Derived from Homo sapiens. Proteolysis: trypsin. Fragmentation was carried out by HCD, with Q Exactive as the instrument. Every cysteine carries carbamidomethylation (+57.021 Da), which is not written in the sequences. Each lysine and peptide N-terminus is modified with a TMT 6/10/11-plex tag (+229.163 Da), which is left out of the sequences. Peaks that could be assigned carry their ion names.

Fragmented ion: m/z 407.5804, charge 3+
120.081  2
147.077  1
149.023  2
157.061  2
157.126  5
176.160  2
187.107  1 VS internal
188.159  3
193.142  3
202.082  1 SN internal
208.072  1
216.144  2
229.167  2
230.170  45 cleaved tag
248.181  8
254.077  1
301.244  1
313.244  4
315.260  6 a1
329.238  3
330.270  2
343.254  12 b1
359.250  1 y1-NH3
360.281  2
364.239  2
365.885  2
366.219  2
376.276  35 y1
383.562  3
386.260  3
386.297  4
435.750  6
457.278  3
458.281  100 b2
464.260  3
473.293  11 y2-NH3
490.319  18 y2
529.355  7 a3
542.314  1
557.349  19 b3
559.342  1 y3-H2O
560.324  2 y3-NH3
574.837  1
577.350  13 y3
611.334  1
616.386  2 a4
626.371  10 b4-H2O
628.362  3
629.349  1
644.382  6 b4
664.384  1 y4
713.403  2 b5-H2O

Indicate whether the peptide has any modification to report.
No reportable modification.

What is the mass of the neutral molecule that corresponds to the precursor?
The m/z less the proton mass (1.00728), all multiplied by 3, is 1219.719 Da.

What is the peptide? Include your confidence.
LDVSSNK
Confidence in the match: high

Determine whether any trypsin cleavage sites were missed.
No, none.